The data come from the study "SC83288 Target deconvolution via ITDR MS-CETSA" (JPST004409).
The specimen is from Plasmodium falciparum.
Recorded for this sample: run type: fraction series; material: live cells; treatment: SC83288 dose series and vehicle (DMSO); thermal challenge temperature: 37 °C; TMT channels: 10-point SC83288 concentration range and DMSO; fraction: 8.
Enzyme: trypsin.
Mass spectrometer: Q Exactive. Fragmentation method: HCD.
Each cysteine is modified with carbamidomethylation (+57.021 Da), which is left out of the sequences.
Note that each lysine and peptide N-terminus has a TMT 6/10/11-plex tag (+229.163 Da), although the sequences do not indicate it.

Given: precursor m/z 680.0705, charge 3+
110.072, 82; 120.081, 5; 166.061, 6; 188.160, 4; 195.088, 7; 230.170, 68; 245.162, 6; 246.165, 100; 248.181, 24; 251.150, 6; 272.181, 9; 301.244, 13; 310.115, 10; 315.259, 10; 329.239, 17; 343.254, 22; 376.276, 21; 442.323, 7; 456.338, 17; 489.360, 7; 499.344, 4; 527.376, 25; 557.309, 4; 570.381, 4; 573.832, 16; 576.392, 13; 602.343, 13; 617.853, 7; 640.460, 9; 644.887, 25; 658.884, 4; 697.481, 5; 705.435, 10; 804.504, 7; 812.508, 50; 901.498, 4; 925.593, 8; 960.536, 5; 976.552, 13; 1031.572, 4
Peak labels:
376.28 → y1 +K
489.36 → y2 +L
576.39 → y3 +S
705.44 → y4 +E
804.50 → y5 +V
976.55 → y7 +GD
557.31 → y8(2+) +H
343.25 → b1 +I
456.34 → b2 +I
527.38 → b3 +A
640.46 → b4 +I
697.48 → b5 +G
812.51 → b6 +D
925.59 → b7 +I
617.85 → b10(2+) +HGD
315.26 → a1
195.09 → int. HG
251.15 → int. IH
310.12 → int. HGD
110.07 → imm. H
230.17 → whole tag
Ranking:
1. IIAIGDIHGDVESLK (99%)
Modified residues: only the fixed ones
Chemical formula: C86[13C]8H158N20[15N]2O27
Theoretical neutral mass: 2037.1876 Da
Precursor mass error: +1.0 ppm
Explained intensity: 60%
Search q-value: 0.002
Protein: Shewanella-like protein phosphatase 1, putative (PF3D7_1469200, Q8IKE5)
Residues: 58-72
Protein's organism: Plasmodium falciparum
Neutral mass: 2037.190 Da
Order taken from the database: G9-D10